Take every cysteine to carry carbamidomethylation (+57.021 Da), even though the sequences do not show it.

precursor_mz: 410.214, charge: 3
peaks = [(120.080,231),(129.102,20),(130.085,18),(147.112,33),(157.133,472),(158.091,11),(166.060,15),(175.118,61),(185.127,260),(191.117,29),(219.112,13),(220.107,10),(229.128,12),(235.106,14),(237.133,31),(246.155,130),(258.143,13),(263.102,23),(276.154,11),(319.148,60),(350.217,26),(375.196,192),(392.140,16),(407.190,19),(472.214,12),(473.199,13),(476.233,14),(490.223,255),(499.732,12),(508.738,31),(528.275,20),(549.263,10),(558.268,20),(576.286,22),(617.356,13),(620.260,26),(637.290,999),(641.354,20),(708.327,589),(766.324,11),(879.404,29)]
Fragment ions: 129.102 is y(1)-H2O | 130.085 is y(1)-NH3 | 147.112 is y(1) | 258.143 is y(2)-H2O | 276.154 is y(2) | 319.148 is y(5)++ | 350.217 is b(3) | 407.190 is y(3) | 499.732 is y(8)-H2O++ | 508.738 is y(8)++ | 549.263 is y(9)-H2O++ | 558.268 is y(9)++ | 620.260 is y(5)-NH3 | 637.290 is y(5) | 766.324 is y(6) | 879.404 is y(7)
ID: IVHLETEMEK (99%)
Modified residues: none | Elemental formula: C53H89N13O18S | Bonds covered: 8 of 9 | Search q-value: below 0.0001 | Neutral mass: 1227.620 Da

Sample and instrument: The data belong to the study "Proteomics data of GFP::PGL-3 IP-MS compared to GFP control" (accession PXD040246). Taxon: Caenorhabditis elegans. Sample details: material: embryos; treatment: heat stress (26 °C); extract: GFP-Trap immunoprecipitation. The digestion used trypsin. Precursors were fragmented using HCD; instrument: Orbitrap Exploris 480.